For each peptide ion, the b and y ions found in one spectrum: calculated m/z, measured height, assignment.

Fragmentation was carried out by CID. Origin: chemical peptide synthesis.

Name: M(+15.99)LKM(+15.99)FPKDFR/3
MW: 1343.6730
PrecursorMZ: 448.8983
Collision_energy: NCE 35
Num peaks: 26
175.119 3 y1
195.114 1 b3^2+
219.111 1 y3^2+
261.127 3 b2
268.632 1 b4^2+
283.158 1 y4^2+
322.187 100 y2
331.685 7 y5^2+
342.166 3 b5^2+
389.222 1 b3
390.693 1 b6^2+
405.219 4 y6^2+
437.214 9 y3
454.740 3 b7^2+
478.737 14 y7^2+
512.254 94 b8^2+
536.257 1 b4
542.784 11 y8^2+
565.309 7 y4
585.788 1 b9^2+
599.326 5 y9^2+
662.362 3 y5
683.326 4 b5
780.378 1 b6
809.430 1 y6
908.473 1 b7

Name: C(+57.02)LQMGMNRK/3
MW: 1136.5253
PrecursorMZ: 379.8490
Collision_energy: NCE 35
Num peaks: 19
147.113 8 y1
152.111 1 y2^2+
209.132 3 y3^2+
274.122 18 b2
303.163 26 y5^2+
303.214 26 y2
368.683 90 y6^2+
402.181 12 b3
417.257 15 y3
432.713 100 y7^2+
489.255 34 y8^2+
496.217 19 b8^2+
533.221 4 b4
548.297 6 y4
590.242 5 b5
605.319 20 y5
721.283 1 b6
736.359 3 y6
835.326 1 b7

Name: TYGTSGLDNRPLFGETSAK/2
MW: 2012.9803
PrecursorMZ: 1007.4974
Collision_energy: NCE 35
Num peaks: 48
305.182 4 y3
322.140 1 b3
406.230 11 y4
423.187 2 b4
475.253 2 y9^2+
510.219 1 b5
533.252 1 b10^2+
535.272 2 y5
553.304 1 y10^2+
567.241 1 b6
592.294 14 y6
610.325 10 y11^2+
638.320 1 b12^2+
667.839 1 y12^2+
680.325 3 b7
724.381 2 y13^2+
739.362 14 y7
740.365 5 b14^2+
752.891 3 y14^2+
795.352 23 b8
796.407 21 y15^2+
804.886 2 b15^2+
846.931 6 y16^2+
852.446 2 y8
855.410 3 b16^2+
875.442 50 y17^2+
898.926 2 b17^2+
909.395 2 b9
934.445 6 b18^2+
949.499 38 y9
956.974 4 y18^2+
1065.496 24 b10
1105.600 7 y10
1162.549 1 b11
1219.643 100 y11
1275.633 13 b12
1334.670 15 y12
1422.701 14 b13
1447.754 3 y13
1479.723 3 b14
1504.775 7 y14
1591.807 5 y15
1608.765 18 b15
1692.855 3 y16
1709.813 5 b16
1749.877 2 y17
1796.845 3 b17
1867.882 4 b18

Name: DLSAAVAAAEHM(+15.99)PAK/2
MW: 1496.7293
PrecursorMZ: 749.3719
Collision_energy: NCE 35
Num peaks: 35
218.150 1 y2
229.118 2 b2
315.203 17 y3
316.150 4 b3
387.187 3 b4
400.192 2 y7^2+
435.711 1 y8^2+
458.225 23 b5
462.238 14 y4
471.229 4 y9^2+
520.763 9 y10^2+
556.282 9 y11^2+
557.293 18 b6
591.800 12 y12^2+
592.274 12 b12^2+
599.297 20 y5
628.330 15 b7
635.316 28 y13^2+
676.319 2 b14^2+
691.858 18 y14^2+
699.367 13 b8
728.340 18 y6
770.404 7 b9
799.377 41 y7
870.414 62 y8
899.447 6 b10
941.451 100 y9
1036.506 19 b11
1040.519 40 y10
1111.556 16 y11
1182.594 3 y12
1183.541 30 b12
1269.626 3 y13
1280.594 1 b13
1351.631 8 b14

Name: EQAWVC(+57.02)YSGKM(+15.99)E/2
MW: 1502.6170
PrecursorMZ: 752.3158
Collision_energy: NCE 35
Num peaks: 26
258.108 11 b2
295.096 14 y2
329.146 4 b3
423.191 8 y3
480.212 28 y4
495.207 1 y8^2+
515.225 6 b4
567.244 41 y5
588.247 14 y9^2+
605.271 2 b10^2+
614.293 14 b5
623.765 13 y10^2+
678.789 19 b11^2+
687.794 5 y11^2+
730.308 32 y6
774.324 5 b6
890.338 100 y7
937.387 10 b7
989.407 68 y8
1024.419 7 b8
1081.441 2 b9
1175.486 22 y9
1209.536 17 b10
1246.523 19 y10
1356.571 1 b11
1374.582 1 y11

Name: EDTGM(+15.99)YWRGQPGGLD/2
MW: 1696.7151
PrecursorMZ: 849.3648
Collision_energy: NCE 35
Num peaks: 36
245.077 1 b2
247.129 1 y2
304.150 1 y3
346.124 1 b3
361.172 1 y4
400.206 1 y8^2+
403.146 1 b4
458.225 88 y5
493.246 1 y9^2+
528.216 1 b8^2+
550.181 2 b5
556.727 1 b9^2+
586.283 1 y6
620.756 1 b10^2+
643.305 4 y7
648.296 1 y11^2+
669.283 3 b11^2+
676.806 3 y12^2+
697.793 6 b12^2+
713.245 2 b6
726.304 9 b13^2+
727.330 7 y13^2+
782.846 42 b14^2+
799.406 10 y8
899.324 3 b7
985.485 7 y9
1055.425 7 b8
1112.447 3 b9
1148.548 6 y10
1240.505 100 b10
1295.584 1 y11
1337.558 1 b11
1352.605 1 y12
1394.579 1 b12
1451.601 1 b13
1453.653 1 y13

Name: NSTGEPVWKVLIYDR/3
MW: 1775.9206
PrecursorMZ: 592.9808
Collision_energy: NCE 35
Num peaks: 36
175.119 1 y1
202.082 8 b2
227.108 2 y3^2+
283.650 1 y4^2+
290.146 1 y2
303.130 3 b3
340.192 1 y5^2+
360.151 1 b4
389.727 1 y6^2+
453.209 14 y3
489.194 3 b5
500.248 2 b9^2+
546.814 1 y8^2+
549.783 9 b10^2+
566.293 21 y4
586.247 3 b6
596.348 1 y9^2+
606.325 5 b11^2+
644.874 24 y10^2+
662.867 6 b12^2+
679.377 9 y5
685.315 1 b7
709.396 6 y11^2+
737.906 76 y12^2+
744.398 4 b13^2+
778.446 4 y6
788.430 100 y13^2+
801.912 2 b14^2+
831.946 6 y14^2+
871.394 1 b8
906.541 1 y7
999.489 1 b9
1092.620 1 y8
1098.558 1 b10
1211.642 1 b11
1324.726 1 b12

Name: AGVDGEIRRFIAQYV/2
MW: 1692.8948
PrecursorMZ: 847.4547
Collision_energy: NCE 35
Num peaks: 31
281.150 1 y2
343.161 1 b4
400.183 1 b5
409.208 1 y3
477.759 1 b9^2+
480.245 1 y4
526.804 1 y8^2+
529.225 3 b6
551.294 1 b10^2+
583.346 21 y9^2+
593.329 1 y5
642.309 3 b7
643.354 3 b12^2+
647.867 1 y10^2+
676.378 100 y11^2+
707.383 3 b13^2+
733.891 1 y12^2+
740.398 1 y6
783.425 1 y13^2+
788.915 9 b14^2+
798.410 46 b8
896.499 3 y7
954.512 1 b9
1052.600 4 y8
1101.580 1 b10
1165.684 1 y9
1214.664 1 b11
1285.701 1 b12
1294.727 1 y10
1351.748 1 y11
1413.760 1 b13

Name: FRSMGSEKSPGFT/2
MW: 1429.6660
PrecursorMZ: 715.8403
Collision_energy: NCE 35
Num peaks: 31
267.134 9 y2
304.177 6 b2
324.155 1 y3
383.193 1 y7^2+
391.209 3 b3
398.176 1 b7^2+
421.208 62 y4
426.709 1 y8^2+
455.219 3 y9^2+
462.224 3 b8^2+
505.740 6 b9^2+
508.240 23 y5
522.249 23 b4
554.266 6 b10^2+
579.271 20 b5
582.777 10 b11^2+
636.335 11 y6
642.306 20 y12^2+
656.311 100 b12^2+
666.303 16 b6
765.378 10 y7
795.345 35 b7
852.410 2 y8
909.431 3 y9
923.440 84 b8
1010.472 86 b9
1040.472 2 y10
1107.525 1 b10
1127.504 7 y11
1164.547 2 b11
1311.615 1 b12

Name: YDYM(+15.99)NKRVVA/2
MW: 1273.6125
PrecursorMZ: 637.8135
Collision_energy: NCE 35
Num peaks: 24
189.123 1 y2
279.098 3 b2
288.192 1 y3
343.719 1 y6^2+
416.171 1 b6^2+
417.237 3 y7^2+
442.161 3 b3
444.293 10 y4
494.221 4 b7^2+
498.768 100 y8^2+
543.755 13 b8^2+
556.282 9 y9^2+
572.388 4 y5
589.196 5 b4
593.290 60 b9^2+
686.431 7 y6
703.239 1 b5
831.334 2 b6
833.466 3 y7
987.435 2 b7
996.530 2 y8
1086.504 1 b8
1111.556 1 y9
1185.572 1 b9

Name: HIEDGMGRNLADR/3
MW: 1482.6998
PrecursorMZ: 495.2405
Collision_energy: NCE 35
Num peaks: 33
175.119 15 y1
181.095 1 y3^2+
190.600 1 b3^2+
248.114 1 b4^2+
251.150 24 b2
290.146 1 y2
342.145 1 b6^2+
361.183 3 y3
370.655 1 b7^2+
372.709 1 y6^2+
380.193 2 b3
401.220 1 y7^2+
448.706 3 b8^2+
466.740 1 y8^2+
474.267 4 y4
495.220 1 b4
495.251 1 y9^2+
505.727 1 b9^2+
552.764 11 y10^2+
562.269 2 b10^2+
588.310 5 y5
597.788 3 b11^2+
617.286 92 y11^2+
655.301 24 b12^2+
673.828 100 y12^2+
683.282 2 b6
740.303 1 b7
744.411 1 y6
801.433 1 y7
896.404 1 b8
932.473 1 y8
1010.447 1 b9
1104.521 1 y10